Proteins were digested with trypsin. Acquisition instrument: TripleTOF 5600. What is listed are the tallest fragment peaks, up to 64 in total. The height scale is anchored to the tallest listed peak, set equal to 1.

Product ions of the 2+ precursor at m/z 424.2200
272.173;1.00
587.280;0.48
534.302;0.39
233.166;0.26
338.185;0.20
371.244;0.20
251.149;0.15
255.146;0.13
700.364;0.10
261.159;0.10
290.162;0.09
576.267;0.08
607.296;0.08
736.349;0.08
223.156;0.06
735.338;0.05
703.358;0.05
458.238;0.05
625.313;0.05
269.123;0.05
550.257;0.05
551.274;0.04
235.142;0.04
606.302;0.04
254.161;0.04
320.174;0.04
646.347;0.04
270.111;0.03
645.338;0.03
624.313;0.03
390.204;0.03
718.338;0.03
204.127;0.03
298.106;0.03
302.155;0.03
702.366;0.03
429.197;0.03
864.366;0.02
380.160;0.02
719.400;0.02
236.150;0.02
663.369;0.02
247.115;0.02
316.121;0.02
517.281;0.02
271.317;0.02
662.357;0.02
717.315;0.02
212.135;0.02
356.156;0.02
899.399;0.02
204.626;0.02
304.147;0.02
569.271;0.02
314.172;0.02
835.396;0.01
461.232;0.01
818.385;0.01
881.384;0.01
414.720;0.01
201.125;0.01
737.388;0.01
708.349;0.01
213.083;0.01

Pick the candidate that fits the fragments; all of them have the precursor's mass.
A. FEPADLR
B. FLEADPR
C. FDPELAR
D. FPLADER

B

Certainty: 98%
Identified fragments: y2 at 272.173, y4 at 458.238, y5 at 587.280, y6 at 700.364, b2 at 261.159, b3 at 390.204, b5 at 576.267, y2-H2O at 254.161, y2-NH3 at 255.146, y5-H2O at 569.271, a2 at 233.166, int. LEA at 314.172, int. LEAD at 429.197